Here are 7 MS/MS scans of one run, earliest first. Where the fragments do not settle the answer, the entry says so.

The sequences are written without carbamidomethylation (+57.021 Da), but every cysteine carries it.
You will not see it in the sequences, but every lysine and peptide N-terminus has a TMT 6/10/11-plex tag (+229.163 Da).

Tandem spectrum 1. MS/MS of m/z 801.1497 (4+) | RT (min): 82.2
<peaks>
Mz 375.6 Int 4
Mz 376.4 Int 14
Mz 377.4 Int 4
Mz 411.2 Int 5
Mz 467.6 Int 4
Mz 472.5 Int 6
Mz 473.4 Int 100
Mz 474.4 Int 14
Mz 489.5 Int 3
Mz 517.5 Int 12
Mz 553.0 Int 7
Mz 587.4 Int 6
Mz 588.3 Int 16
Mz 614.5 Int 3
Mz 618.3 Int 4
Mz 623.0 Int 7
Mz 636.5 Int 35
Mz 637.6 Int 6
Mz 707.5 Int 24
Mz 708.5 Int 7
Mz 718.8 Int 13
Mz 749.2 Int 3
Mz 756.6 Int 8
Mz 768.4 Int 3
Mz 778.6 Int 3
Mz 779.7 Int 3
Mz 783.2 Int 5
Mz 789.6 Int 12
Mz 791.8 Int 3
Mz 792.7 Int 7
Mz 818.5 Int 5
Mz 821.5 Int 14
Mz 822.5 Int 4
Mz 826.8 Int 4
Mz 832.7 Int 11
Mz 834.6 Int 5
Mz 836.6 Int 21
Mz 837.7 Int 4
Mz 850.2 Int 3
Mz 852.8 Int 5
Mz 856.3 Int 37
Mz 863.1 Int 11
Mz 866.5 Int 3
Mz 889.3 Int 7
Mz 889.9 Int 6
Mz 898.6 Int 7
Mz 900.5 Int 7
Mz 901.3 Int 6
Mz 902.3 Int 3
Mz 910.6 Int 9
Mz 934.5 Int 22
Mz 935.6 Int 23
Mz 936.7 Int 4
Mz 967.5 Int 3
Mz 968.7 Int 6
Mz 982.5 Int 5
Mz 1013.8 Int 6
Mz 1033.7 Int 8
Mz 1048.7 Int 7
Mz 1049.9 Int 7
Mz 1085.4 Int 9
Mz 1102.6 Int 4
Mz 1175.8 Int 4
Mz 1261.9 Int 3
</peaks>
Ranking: unknown

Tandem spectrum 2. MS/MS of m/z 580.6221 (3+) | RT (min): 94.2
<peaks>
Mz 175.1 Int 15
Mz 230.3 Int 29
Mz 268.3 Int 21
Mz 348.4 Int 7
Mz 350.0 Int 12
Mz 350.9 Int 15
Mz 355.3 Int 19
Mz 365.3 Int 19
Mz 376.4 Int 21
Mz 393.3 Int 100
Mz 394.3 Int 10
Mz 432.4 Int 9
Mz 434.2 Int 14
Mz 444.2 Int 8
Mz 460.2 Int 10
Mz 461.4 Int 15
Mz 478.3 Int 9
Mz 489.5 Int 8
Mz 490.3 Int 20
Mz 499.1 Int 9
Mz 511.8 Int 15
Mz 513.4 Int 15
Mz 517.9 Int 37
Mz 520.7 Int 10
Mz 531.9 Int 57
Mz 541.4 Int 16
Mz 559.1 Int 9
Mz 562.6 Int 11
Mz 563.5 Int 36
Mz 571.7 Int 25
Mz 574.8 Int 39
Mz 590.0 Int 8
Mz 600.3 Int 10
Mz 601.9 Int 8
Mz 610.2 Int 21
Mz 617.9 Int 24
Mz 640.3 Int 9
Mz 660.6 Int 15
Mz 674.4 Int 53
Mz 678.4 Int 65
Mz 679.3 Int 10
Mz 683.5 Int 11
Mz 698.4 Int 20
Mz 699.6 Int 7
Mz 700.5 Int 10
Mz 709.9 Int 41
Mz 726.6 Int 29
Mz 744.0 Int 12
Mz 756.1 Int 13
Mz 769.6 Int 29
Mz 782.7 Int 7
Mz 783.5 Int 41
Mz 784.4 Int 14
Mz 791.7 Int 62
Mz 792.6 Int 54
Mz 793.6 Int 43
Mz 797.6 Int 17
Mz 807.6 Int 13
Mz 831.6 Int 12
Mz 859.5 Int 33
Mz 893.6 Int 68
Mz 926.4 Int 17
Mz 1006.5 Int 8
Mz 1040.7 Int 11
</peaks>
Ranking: unidentified

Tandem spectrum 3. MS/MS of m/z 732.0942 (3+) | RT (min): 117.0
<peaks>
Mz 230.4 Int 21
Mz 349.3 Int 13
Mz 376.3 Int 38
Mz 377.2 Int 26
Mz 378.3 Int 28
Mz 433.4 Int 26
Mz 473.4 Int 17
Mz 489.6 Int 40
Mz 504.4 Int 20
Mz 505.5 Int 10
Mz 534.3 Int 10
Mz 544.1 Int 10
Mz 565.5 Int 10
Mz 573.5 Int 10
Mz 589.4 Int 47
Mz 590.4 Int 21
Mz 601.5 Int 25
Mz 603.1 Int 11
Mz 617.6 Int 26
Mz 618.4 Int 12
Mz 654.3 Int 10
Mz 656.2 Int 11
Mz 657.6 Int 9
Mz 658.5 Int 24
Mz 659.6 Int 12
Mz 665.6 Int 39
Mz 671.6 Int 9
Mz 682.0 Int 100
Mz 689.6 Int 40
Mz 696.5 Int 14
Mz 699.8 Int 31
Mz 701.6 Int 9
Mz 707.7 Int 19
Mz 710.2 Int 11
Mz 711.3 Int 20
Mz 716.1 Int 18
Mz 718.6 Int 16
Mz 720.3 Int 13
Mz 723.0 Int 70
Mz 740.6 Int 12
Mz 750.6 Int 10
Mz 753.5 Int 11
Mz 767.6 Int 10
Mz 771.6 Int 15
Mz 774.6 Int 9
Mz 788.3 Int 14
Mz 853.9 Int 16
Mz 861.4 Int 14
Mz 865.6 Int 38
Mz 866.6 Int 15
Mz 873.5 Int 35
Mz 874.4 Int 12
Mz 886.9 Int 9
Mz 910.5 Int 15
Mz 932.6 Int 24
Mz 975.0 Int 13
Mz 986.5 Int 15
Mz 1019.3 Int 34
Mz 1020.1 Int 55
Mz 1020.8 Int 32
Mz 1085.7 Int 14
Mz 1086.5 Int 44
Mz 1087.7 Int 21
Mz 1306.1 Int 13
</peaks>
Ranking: unknown

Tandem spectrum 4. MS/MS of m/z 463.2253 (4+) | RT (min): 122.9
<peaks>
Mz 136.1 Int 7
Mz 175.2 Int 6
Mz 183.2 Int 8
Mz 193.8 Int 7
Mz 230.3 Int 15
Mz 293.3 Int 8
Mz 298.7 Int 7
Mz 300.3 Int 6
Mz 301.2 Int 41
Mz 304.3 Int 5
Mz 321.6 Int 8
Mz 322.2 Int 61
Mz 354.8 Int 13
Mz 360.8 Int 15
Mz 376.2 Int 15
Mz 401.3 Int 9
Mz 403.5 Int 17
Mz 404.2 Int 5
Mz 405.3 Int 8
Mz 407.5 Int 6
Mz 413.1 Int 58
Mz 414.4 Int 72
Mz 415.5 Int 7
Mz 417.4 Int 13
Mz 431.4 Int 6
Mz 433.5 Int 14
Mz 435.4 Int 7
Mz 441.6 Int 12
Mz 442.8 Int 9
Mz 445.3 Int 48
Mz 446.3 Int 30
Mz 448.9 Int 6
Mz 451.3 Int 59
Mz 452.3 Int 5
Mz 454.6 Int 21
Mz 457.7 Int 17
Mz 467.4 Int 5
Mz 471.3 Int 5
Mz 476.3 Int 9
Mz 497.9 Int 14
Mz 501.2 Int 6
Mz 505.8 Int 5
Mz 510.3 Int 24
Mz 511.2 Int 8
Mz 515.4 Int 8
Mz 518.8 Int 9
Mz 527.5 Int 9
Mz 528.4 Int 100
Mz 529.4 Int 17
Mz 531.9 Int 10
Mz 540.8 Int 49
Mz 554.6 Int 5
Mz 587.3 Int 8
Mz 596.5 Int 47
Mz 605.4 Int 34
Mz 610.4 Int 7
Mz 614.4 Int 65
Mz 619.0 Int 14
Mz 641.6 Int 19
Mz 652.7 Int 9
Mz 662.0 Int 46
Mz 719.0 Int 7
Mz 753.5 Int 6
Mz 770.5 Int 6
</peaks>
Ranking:
* ALNLEEGIEYEFR + a calcium ion in place of two protons (+37.947 Da) (site open) - good
Species: Mus musculus
Peak assignments: {"b3": 528.4, "b2": 414.4, "y4": 614.4, "y2": 322.2, "y3": 451.3, "y8²⁺": 540.8, "y10²⁺": 662.0, "b1": 301.2, "y9²⁺": 605.4, "b3-H2O": 510.3, "b4": 641.6, "b3 isotope": 529.4, "b9²⁺": 619.0, "b7²⁺": 497.9, "y8-H2O²⁺": 531.9, "b3-H2O isotope": 511.2, "Y immonium": 136.1, "b2 isotope": 415.5, "y11²⁺": 719.0, "b5-NH3": 753.5, "b5": 770.5, "y1": 175.2, "b8²⁺": 554.6, "y2-H2O": 304.3, "y3 isotope": 452.3}

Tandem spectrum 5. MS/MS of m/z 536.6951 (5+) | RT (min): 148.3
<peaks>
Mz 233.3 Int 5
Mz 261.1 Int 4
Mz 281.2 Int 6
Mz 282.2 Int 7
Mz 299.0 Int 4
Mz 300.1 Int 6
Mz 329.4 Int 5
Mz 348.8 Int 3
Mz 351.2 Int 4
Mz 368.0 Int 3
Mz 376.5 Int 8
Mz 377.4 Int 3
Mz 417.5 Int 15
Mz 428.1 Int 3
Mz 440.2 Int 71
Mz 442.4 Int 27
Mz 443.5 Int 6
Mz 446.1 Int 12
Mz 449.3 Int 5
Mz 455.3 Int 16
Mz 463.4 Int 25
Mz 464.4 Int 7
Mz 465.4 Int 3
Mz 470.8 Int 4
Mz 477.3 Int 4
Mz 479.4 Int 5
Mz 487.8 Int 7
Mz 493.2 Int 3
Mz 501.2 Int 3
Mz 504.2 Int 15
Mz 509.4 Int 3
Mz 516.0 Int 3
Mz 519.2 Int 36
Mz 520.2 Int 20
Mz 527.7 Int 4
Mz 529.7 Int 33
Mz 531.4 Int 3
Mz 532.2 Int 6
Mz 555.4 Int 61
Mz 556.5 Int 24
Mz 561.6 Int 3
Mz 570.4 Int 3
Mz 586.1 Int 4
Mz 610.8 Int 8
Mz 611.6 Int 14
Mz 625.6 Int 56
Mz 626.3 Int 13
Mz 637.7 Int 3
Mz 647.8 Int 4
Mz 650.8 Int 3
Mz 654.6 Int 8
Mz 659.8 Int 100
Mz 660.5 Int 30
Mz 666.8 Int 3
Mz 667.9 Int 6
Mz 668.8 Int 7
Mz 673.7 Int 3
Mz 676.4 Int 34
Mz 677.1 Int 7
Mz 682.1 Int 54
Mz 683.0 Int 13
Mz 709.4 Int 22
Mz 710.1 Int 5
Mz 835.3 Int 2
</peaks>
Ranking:
* VLIVSEDPELPYMRPPLSK plus a calcium ion in place of two protons (+37.947 Da), site not determined - good
Species: Mus musculus
Peak assignments: {"y9²⁺": 659.8, "y9³⁺": 440.2, "b3": 555.4, "b9²⁺": 625.6, "b10²⁺": 682.1, "y15³⁺": 676.4, "y7²⁺": 529.7, "b2": 442.4, "y2": 463.4, "b3 isotope": 556.5, "y16³⁺": 709.4, "b4": 654.6, "y2 isotope": 464.4, "b2 isotope": 443.5, "b1": 329.4}

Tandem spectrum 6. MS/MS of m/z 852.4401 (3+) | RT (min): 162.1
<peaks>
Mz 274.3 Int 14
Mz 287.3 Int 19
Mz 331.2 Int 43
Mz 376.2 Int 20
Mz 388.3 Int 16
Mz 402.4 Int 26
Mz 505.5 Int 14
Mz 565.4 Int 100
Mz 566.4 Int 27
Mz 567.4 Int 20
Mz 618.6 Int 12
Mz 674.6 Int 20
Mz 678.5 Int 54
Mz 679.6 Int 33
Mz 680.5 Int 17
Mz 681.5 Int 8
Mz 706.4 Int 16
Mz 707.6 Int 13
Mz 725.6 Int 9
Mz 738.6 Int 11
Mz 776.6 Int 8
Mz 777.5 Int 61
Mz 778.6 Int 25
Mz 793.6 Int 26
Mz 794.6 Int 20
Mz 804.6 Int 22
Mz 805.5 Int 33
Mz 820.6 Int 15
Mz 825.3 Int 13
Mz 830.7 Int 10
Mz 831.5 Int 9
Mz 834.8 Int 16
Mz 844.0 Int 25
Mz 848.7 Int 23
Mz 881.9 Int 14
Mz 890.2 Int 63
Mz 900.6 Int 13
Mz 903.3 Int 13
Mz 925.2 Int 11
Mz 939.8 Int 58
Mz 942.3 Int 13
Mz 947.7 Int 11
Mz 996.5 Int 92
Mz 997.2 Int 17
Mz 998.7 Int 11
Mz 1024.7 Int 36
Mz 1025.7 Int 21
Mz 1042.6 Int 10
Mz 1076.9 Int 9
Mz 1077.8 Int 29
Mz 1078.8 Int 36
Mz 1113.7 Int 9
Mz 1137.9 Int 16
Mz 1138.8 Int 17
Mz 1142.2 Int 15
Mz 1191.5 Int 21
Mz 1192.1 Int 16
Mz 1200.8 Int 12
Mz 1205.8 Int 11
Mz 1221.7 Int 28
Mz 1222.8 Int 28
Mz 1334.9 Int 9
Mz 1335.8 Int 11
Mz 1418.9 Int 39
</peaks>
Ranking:
* QGQYSPM[+15.9949]AIEEQ[+0.9840]VAVIYAGVR - tentative
* Q[+0.9840]GQYSPM[+15.9949]AIEEQVAVIYAGVR - speculative
* QGQYSP[+15.9949]MAIEEQ[+0.9840]VAVIYAGVR - speculative
Localization is not certain.
Species: Mus musculus
Peak assignments for the leading candidate: {"y5": 565.4, "b16²⁺": 996.5, "b14²⁺": 890.2, "y7": 777.5, "b15²⁺": 939.8, "y6": 678.5, "y3": 331.2, "b17²⁺": 1077.8, "b9": 1221.7, "y5 isotope": 566.4, "b5": 793.6, "y4": 402.4, "y7 isotope": 778.6, "y8": 848.7, "b20²⁺": 1191.5, "b4": 706.4, "y16²⁺": 881.9, "y2": 274.3, "y9": 947.7, "y11": 1205.8, "y12": 1334.9}

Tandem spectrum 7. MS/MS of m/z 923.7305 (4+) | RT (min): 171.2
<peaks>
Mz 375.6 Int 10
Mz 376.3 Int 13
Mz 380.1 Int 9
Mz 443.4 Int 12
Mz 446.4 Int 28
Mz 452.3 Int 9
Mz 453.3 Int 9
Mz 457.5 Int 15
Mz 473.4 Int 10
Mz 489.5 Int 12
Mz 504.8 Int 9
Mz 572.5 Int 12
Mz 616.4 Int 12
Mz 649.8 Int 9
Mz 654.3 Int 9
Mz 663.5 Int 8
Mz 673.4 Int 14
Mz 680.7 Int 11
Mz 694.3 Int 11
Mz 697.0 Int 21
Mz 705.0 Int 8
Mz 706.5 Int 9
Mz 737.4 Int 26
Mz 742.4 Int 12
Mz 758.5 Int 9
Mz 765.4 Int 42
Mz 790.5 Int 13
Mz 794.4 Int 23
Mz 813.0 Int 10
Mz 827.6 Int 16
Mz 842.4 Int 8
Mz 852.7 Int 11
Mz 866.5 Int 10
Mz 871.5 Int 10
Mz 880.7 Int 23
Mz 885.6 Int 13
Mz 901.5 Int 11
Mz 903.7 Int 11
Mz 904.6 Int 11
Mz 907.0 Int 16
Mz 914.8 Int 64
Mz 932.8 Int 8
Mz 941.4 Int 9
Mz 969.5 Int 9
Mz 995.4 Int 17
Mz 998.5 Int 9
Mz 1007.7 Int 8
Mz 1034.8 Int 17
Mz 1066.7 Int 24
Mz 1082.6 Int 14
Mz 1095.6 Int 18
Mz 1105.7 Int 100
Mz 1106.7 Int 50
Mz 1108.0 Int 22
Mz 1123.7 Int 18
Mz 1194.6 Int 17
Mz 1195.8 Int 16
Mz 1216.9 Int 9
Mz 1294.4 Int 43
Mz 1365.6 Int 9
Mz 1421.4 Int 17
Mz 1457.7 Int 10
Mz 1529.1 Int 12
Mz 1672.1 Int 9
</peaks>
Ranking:
* TSATLSIMAPQVVFQQPLQNLQAEEGSM[+15.9949]ASLR selected as M+1 - good
Calculated monoisotopic mass: 3689.8960 Da
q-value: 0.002
Species: Mus musculus
Peak assignments: {"b9": 1105.7, "b9 isotope": 1106.7, "b13²⁺": 765.4, "y4": 446.4, "y7": 737.4, "y10": 1066.7, "y16²⁺": 880.7, "y11": 1194.6, "b8": 1034.8, "y9": 995.4, "b7-H2O": 885.6, "b6": 790.5, "b3": 489.5, "b13": 1529.1, "b7": 903.7, "y8": 866.5, "y31-H2O²⁺": 1672.1}

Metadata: The analysed material came from Mus musculus. Cross-sectional aging study of hearts from genetically diverse Diversity Outbred mice at 6, 12 and 18 months of age, combining transcriptome and TMT proteome data to find age-related changes and genetic loci modulating them. Ten mice of mixed age and sex were labelled per TMT 10-plex batch, and each batch was fractionated. Recorded for this sample: strain: Diversity Outbred; material: heart; mixed in run: 10 mice of ages 6, 12 and 18 months, both sexes. Protease for the digest: trypsin. Fragmentation by CID; spectra measured on Orbitrap Fusion. Fragments were measured at unit resolution, so match them within 0.5 m/z.